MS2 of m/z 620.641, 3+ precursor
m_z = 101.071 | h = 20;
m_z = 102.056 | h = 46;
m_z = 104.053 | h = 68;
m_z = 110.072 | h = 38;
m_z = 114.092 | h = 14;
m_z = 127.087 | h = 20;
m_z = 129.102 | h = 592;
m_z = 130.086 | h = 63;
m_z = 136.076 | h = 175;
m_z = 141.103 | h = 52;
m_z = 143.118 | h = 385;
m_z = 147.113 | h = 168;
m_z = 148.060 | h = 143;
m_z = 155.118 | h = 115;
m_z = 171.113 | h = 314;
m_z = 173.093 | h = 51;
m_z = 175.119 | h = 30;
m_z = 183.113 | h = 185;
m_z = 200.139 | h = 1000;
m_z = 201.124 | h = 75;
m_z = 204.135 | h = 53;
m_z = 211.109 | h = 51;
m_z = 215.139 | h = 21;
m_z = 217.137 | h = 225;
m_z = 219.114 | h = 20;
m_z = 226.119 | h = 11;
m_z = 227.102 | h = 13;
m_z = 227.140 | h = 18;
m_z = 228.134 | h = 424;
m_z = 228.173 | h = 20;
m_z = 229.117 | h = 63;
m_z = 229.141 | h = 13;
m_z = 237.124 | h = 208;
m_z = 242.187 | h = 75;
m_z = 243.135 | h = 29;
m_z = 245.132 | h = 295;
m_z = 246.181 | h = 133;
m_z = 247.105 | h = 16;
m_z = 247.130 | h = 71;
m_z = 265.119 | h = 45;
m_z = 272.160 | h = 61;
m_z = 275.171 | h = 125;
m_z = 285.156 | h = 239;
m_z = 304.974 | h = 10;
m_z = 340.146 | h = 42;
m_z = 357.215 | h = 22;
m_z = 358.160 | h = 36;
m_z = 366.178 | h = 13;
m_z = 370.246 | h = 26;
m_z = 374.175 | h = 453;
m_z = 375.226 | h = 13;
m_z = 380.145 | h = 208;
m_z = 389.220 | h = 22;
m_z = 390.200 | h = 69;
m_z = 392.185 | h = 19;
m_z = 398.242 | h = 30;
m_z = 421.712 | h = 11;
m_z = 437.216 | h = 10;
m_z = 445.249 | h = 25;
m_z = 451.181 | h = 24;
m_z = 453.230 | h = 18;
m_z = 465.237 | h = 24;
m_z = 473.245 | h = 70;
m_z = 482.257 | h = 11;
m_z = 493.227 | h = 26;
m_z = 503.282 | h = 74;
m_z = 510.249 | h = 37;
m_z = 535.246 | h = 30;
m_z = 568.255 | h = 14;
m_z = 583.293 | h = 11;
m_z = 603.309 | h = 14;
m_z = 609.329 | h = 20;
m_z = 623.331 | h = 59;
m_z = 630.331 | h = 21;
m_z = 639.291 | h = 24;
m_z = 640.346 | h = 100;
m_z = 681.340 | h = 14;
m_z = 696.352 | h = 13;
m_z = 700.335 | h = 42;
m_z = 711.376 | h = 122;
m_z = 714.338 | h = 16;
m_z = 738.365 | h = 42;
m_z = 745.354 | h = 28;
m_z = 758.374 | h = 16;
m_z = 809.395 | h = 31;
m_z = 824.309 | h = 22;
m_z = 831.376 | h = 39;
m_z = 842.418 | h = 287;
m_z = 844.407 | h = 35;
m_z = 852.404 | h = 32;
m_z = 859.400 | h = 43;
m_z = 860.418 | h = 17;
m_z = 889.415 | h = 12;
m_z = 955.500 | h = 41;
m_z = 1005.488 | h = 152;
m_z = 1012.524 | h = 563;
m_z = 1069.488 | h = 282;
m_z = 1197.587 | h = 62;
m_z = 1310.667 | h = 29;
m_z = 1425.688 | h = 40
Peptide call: VATYDLKPEM(ox)SAYEVK
Chance of being right: 99%
Elemental formula: C83H130N18O28S | Calculated monoisotopic mass: 1858.9023 Da | Bond coverage: 11 of 15 | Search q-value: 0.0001 | Protein match: 2,3-bisphosphoglycerate-independent phosphoglycerate mutase (gpmI, P39773) | Position in protein: 365-380 | Precursor neutral mass: 1858.901 Da | Residues the ladder does not order: V1-A2, P8-M10, A12-Y13
Fragment assignments:
147.11: y1+
246.18: y2+
375.23: y3+
609.33: y5+
696.35: y6+
1069.49: y9+
535.25: y9++
1197.59: y10+
1310.67: y11+
1425.69: y12+
171.11: b2+
272.16: b3+
129.10: y1-H2O+
130.09: y1-NH3+
228.17: y2-H2O+
357.22: y3-H2O+
1005.49: y9-CH4SO+
143.12: a2+
380.15: int TYD
392.19: int YDL
451.18: int ATYD
493.23: int TYDL
102.06: immonium E
104.05: immonium M
136.08: immonium Y

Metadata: The specimen is from Bacillus subtilis subsp. subtilis str. 168. Experimental condition: strain: 168. Protease used: trypsin. The instrument used was Q Exactive.